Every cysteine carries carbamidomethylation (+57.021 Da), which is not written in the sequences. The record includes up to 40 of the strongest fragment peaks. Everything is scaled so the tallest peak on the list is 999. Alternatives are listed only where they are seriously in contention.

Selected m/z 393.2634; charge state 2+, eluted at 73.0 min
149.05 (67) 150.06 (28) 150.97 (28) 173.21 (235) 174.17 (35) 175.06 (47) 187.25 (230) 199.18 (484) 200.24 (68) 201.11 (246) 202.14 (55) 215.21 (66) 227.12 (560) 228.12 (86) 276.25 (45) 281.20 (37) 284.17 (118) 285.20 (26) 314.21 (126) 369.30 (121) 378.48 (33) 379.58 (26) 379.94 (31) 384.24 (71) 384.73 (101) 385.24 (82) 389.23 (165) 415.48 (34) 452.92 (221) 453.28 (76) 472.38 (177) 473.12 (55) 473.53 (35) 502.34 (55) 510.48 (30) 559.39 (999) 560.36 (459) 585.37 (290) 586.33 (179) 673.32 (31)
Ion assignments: 175.06 is y1 +R | 276.25 is y2 +T | 389.23 is y3 +I | 502.34 is y4 +L | 559.39 is y5 +G | 227.12 is b2 +LL | 284.17 is b3 +G | 510.48 is b5 +LI | 199.18 is a2 | 369.30 is a4 | 384.24 is prec-18^2 | 385.24 is prec-17^2 | 560.36 is y5 isotope
Likeliest peptide: LLGLITR
Confidence: 70%
Alternative assignments: LLGIITR, probability 30%

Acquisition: The sample comes from Prymnesium parvum. Digestion: trypsin. The measurements used Orbitrap Fusion as the mass spectrometer and CID for fragmentation. MS2 resolution: low (0.5 m/z tolerance).